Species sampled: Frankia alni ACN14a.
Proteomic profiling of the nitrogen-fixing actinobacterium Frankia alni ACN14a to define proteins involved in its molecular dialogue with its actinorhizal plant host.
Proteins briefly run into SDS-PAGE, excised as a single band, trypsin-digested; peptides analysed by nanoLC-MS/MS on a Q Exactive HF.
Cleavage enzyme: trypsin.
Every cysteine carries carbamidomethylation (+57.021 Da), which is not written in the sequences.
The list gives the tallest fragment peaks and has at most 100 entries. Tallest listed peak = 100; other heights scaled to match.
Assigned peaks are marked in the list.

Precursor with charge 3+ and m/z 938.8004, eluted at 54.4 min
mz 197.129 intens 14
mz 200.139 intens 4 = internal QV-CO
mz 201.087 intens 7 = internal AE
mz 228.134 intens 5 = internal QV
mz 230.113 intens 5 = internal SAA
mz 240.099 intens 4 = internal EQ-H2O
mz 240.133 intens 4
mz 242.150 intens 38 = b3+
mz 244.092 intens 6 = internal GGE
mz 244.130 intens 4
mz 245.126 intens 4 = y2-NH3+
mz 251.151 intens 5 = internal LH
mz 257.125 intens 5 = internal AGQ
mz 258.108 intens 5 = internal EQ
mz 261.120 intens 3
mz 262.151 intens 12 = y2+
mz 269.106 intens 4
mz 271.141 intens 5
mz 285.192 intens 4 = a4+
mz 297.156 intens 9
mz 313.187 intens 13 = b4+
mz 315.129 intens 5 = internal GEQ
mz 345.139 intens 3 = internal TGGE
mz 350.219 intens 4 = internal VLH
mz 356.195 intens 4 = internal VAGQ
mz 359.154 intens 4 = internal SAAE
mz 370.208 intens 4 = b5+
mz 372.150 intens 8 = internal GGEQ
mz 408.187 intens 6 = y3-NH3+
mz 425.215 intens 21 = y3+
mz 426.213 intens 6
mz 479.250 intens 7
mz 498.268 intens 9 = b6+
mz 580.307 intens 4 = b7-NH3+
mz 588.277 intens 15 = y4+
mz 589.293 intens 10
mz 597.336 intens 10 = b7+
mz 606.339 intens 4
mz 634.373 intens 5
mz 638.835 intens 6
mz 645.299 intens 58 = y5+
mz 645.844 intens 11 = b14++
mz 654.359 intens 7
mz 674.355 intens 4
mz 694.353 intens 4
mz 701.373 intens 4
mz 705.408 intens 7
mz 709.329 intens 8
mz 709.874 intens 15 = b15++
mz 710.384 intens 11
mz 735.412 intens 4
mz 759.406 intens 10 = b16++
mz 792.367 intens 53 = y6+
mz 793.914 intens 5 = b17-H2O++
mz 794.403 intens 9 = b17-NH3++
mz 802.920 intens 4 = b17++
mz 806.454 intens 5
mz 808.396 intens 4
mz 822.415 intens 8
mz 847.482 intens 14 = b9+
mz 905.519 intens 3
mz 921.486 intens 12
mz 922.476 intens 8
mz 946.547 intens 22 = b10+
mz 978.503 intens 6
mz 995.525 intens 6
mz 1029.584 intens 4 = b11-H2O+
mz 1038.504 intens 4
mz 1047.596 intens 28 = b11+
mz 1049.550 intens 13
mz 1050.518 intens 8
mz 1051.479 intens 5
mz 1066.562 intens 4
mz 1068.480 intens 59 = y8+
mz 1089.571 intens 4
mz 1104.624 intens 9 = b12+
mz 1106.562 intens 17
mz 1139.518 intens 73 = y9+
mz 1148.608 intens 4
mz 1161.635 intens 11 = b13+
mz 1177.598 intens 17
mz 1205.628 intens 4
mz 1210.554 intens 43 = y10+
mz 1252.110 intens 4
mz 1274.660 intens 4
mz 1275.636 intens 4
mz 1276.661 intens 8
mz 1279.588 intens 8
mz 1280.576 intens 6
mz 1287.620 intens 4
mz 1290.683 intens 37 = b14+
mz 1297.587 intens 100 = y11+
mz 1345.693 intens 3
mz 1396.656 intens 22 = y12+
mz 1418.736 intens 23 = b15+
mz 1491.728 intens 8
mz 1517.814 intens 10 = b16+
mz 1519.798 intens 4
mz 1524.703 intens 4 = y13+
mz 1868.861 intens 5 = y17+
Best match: AAVAGQVLHVTGGEQVSAAEFFGYYSR (99%)
PTMs: none
Elemental formula: C127H188N34O39
Precursor error: +0.7 ppm
Matched intensity: 73%
Backbone bonds with an ion: 21 of 26
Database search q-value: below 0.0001
Species: Frankia alni
Precursor neutral mass: 2813.379 Da